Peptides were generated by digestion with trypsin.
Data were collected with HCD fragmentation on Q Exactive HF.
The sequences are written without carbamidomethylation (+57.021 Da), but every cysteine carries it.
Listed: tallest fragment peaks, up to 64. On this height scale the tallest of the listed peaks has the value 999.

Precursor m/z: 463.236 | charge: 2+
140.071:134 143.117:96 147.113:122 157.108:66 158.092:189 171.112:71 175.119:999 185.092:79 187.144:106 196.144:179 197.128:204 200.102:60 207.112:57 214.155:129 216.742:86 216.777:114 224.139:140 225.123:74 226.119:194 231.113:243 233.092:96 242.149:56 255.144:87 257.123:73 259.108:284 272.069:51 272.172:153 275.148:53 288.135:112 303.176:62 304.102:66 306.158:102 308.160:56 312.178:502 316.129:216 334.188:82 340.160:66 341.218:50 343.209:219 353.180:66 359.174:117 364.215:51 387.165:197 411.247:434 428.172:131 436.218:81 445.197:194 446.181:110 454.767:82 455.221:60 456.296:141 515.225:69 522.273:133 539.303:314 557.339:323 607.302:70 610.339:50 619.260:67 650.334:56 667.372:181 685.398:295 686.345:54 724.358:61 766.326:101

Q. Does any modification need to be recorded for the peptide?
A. Reportable modification: yes; cyclisation to pyroglutamate on the N-terminus.

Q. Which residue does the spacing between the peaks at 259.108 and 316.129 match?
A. Delta = 57.021; match: glycine (G) (residue mass 57.021).

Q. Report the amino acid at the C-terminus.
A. Arginine, symbol R.

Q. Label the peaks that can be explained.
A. 175.119 = y1 +R; 312.178 = y2 +H; 411.247 = y3 +V; 539.303 = y4 +Q; 610.339 = y5 +A; 667.372 = y6 +G; 334.188 = y6++; 259.108 = b2 +(pyro)-QF; 316.129 = b3 +G; 387.165 = b4 +A; 515.225 = b5 +Q; 157.108 = y1-H2O; 158.092 = y1-NH3; 522.273 = y4-NH3; 650.334 = y6-NH3; 231.113 = a2; 288.135 = a3; 359.174 = a4; 200.102 = internal AQ; 257.123 = internal GAQ

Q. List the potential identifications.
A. (pyro)-QFGAQVHR
Probability: 99%
Probable co-eluting peptide: QLQTLAPR, 2+, precursor 463.77. Ions: 242.149 = b2; 272.172 = y2; 343.209 = y3; 456.296 = y4; 557.339 = y5; 685.398 = y6